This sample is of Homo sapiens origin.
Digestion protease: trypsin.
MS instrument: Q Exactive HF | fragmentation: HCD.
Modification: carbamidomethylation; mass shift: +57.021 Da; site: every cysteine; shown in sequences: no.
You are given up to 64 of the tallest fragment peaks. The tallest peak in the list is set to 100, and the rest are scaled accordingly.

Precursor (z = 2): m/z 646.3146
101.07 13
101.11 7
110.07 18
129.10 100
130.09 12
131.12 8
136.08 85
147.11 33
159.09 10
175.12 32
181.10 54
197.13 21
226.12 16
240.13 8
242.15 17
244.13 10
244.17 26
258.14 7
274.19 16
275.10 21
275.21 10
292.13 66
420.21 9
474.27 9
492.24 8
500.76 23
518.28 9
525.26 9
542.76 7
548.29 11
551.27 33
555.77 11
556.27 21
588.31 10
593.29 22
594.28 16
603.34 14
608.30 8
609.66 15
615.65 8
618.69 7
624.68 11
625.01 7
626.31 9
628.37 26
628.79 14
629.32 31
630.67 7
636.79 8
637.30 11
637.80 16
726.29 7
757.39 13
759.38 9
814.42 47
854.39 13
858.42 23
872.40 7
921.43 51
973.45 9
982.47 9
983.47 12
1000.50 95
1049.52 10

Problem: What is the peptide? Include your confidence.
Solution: YQWGGSHSNKK (0.99)

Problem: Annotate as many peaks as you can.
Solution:
y1: 147.11
y2: 275.21
y7: 757.39
y8: 814.42
y9: 1000.50
y9^2: 500.76
b2: 292.13
y1-H2O: 129.10
y1-NH3: 130.09
y9-NH3: 983.47
y9-NH3^2: 492.24
y10-H2O^2: 555.77
y10-NH3^2: 556.27
b2-NH3: 275.10
parent-H2O^2: 637.30
parent-NH3^2: 637.80
Q immonium: 101.07
K immonium: 101.11
H immonium: 110.07
Y immonium: 136.08
W immonium: 159.09

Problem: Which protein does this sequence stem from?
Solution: Aftiphilin (AFTPH, Q6ULP2), residues 716 to 726.

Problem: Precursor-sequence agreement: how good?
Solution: Error in ppm: +3.2 (calculated m/z 646.3125).

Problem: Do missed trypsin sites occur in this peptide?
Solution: The chain stayed uncut after K10, which makes 1.